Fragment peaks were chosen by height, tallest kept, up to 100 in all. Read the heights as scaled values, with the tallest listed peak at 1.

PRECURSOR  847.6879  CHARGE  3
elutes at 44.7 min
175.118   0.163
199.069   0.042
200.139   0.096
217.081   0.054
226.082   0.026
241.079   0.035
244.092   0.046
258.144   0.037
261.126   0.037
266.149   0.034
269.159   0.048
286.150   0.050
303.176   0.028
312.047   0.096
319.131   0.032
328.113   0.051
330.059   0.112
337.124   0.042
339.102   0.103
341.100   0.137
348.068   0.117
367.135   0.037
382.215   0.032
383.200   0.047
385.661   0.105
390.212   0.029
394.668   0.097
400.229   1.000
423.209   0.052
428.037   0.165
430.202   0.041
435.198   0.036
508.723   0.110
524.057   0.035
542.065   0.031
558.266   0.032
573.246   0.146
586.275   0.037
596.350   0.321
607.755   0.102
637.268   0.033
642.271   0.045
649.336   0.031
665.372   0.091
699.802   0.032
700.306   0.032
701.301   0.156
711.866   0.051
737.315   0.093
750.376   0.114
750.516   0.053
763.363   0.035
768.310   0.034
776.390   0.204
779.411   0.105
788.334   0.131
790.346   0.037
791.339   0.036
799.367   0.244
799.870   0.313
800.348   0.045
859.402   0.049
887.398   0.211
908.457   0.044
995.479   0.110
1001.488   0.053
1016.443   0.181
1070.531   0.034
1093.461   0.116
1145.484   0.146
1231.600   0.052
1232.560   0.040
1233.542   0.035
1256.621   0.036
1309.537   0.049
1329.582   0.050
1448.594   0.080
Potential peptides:
1. REHYDSVEESSESENS(+79.97)PVPQR	99%
PTMs: phosphorylation on S16
Formula: C100H154N31O45P
Calculated monoisotopic mass: 2540.0453 Da
Precursor error: -1.3 ppm
Explained intensity: 57%
Observed mass: 2540.042 Da
Residues the ladder does not order: R1-E2, S11-E12, E14-S16, P17-V18
Peak annotations: 400.229 [y3] | 596.350 [y5] | 887.398 [b7] | 1016.443 [b8] | 175.118 [y1] | 701.301 [b5] | 1145.484 [b9] | 573.246 [b9++] | 788.334 [b6] | 1093.461 [y9] | 508.723 [b8++] | 995.479 [y9-H3PO4] | 385.661 [b6-H2O++] | 779.411 [y7-H3PO4] | 607.755 [b10-H2O++] | 394.668 [b6++] | 665.372 [y6-H3PO4] | 1448.594 [b12] | 217.081 [internal ES] | 423.209 [b3] | 286.150 [b2] | 1309.537 [y11] | 859.402 [a7] | 383.200 [y3-NH3] | 244.092 [internal EN] | 908.457 [y8-H3PO4] | 199.069 [internal ES-H2O] | 586.275 [b4] | 435.198 [b7-H2O++] | 768.310 [b13++] | 390.212 [y7-H3PO4++] | 303.176 [y2] | 226.082 [internal EN-H2O]

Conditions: Organisms in this study: Macaca mulatta and Rattus norvegicus. Sample conditions: material: dorsolateral prefrontal cortex; time: 7 years of age; age group: young; extract: heat-stable fraction, TiO2 phosphopeptide enrichment. The digesting enzyme was trypsin. Instrument of acquisition: Q Exactive.